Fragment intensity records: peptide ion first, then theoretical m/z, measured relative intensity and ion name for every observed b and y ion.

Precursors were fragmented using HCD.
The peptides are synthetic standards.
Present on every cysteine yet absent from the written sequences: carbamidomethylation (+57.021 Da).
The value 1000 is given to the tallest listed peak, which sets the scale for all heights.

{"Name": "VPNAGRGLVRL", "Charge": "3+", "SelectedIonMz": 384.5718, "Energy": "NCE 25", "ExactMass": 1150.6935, "msms": [[197.128,10,"b2"],[385.753,20,"y7++"],[421.272,70,"y8++"],[478.293,390,"y9++"],[526.820,1000,"y10++"]]}

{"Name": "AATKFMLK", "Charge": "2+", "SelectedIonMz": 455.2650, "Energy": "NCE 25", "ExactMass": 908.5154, "msms": [[143.081,390,"b2"],[147.113,520,"y1"],[244.129,110,"b3"],[260.197,170,"y2"],[333.704,40,"y5++"],[372.224,30,"b4"],[384.228,1000,"y6++"],[391.237,80,"y3"],[419.746,660,"y7++"],[519.293,90,"b5"],[538.306,420,"y4"],[650.333,270,"b6"],[666.401,330,"y5"],[763.417,440,"b7"],[767.448,990,"y6"],[838.486,120,"y7"]]}

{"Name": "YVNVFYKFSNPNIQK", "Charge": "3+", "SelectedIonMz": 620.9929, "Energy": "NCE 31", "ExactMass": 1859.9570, "msms": [[147.113,98,"y1"],[263.139,394,"b2"],[275.171,164,"y2"],[300.179,49,"y5++"],[377.182,312,"b3"],[388.255,82,"y3"],[476.250,49,"b4"],[502.298,49,"y4"],[538.298,197,"y9++"],[599.351,459,"y5"],[619.830,148,"y10++"],[693.364,410,"y11++"],[713.394,98,"y6"],[742.898,180,"y12++"],[799.920,705,"y13++"],[800.426,1000,"y7"],[849.454,131,"y14++"],[947.495,426,"y8"],[1075.589,213,"y9"],[1238.653,148,"y10"],[1385.721,98,"y11"]]}

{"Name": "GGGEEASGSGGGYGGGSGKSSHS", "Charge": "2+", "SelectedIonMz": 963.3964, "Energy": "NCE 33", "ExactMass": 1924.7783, "msms": [[115.050,70,"b2"],[172.072,190,"b3"],[243.109,730,"y2"],[301.114,590,"b4"],[330.141,380,"y3"],[417.173,590,"y4"],[430.157,410,"b5"],[501.194,380,"b6"],[512.228,20,"y11++"],[540.739,30,"y12++"],[545.268,200,"y5"],[569.250,50,"y13++"],[588.226,240,"b7"],[597.760,80,"y14++"],[602.289,400,"y6"],[641.276,120,"y15++"],[645.247,120,"b8"],[669.787,150,"y16++"],[689.321,240,"y7"],[713.303,370,"y17++"],[732.279,110,"b9"],[746.343,290,"y8"],[748.822,380,"y18++"],[789.301,60,"b10"],[803.364,420,"y9"],[813.343,230,"y19++"],[846.322,50,"b11"],[860.386,1000,"y10"],[877.864,80,"y20++"],[903.344,50,"b12"],[906.375,100,"y21++"],[910.875,220,"b22++"],[934.886,30,"y22++"],[1023.449,300,"y11"],[1066.407,60,"b13"],[1080.470,340,"y12"],[1123.429,20,"b14"],[1137.492,380,"y13"],[1180.450,20,"b15"],[1194.513,710,"y14"],[1281.545,410,"y15"],[1324.504,10,"b17"],[1338.567,790,"y16"],[1425.599,780,"y17"],[1496.636,320,"y18"],[1509.620,20,"b19"],[1596.652,30,"b20"],[1625.679,60,"y19"],[1683.684,40,"b21"]]}

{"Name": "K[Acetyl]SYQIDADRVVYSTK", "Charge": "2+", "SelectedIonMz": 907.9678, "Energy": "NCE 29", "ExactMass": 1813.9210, "msms": [[147.113,370,"y1"],[248.160,490,"y2"],[258.145,670,"b2"],[335.193,850,"y3"],[421.208,500,"b3"],[498.256,840,"y4"],[549.267,520,"b4"],[560.275,200,"b9++"],[597.324,220,"y5"],[609.809,340,"b10++"],[659.344,280,"b11++"],[662.351,190,"b5"],[696.393,80,"y6"],[697.867,140,"y12++"],[740.875,110,"b12++"],[777.378,160,"b6"],[779.399,730,"y13++"],[784.391,30,"b13++"],[822.915,350,"y14++"],[852.494,420,"y7"],[963.442,90,"b8"],[967.521,140,"y8"],[1038.558,630,"y9"],[1119.543,120,"b9"],[1153.585,1000,"y10"],[1218.611,250,"b10"],[1266.669,630,"y11"],[1317.680,720,"b11"],[1394.727,360,"y12"],[1480.743,500,"b12"],[1557.791,250,"y13"],[1567.775,280,"b13"],[1644.823,150,"y14"],[1668.823,140,"b14"]]}

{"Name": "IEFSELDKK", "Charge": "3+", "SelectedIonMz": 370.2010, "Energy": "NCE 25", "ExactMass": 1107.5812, "msms": [[138.108,79,"y2++"],[147.113,206,"y1"],[243.134,476,"b2"],[252.163,79,"y4++"],[275.208,920,"y2"],[316.684,16,"y5++"],[360.200,317,"y6++"],[390.202,48,"b3"],[390.235,349,"y3"],[433.735,1000,"y7++"],[477.234,48,"b4"],[498.256,444,"y8++"],[503.319,428,"y4"],[606.277,16,"b5"],[632.361,349,"y5"],[719.393,857,"y6"],[866.462,48,"y7"]]}

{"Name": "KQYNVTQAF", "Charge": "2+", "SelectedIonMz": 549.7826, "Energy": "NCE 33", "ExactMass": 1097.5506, "msms": [[166.086,1000,"y1"],[237.123,320,"y2"],[257.161,60,"b2"],[267.637,10,"b4++"],[317.171,20,"b5++"],[365.182,30,"y3"],[367.695,80,"b6++"],[420.224,70,"b3"],[431.725,20,"b7++"],[466.230,20,"y4"],[467.243,50,"b8++"],[534.267,230,"b4"],[633.336,450,"b5"],[734.383,180,"b6"],[862.442,250,"b7"],[933.479,120,"b8"]]}

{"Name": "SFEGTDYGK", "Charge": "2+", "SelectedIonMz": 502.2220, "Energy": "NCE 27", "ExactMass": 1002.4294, "msms": [[147.113,20,"y1"],[204.134,90,"y2"],[235.108,460,"b2"],[364.150,50,"b3"],[367.198,160,"y3"],[458.706,60,"y8++"],[482.225,50,"y4"],[583.272,50,"y5"],[640.294,580,"y6"],[769.336,1000,"y7"],[916.405,20,"y8"]]}

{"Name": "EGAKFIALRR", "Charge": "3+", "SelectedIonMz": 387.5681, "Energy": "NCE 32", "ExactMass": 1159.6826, "msms": [[175.119,280,"y1"],[187.071,30,"b2"],[222.656,10,"y3++"],[258.174,80,"y4++"],[314.716,200,"y5++"],[331.220,10,"y2"],[388.250,1000,"y6++"],[452.298,380,"y7++"],[487.817,150,"y8++"],[493.793,40,"b9++"],[515.341,110,"y4"],[516.327,200,"y9++"],[628.425,60,"y5"],[775.494,40,"y6"]]}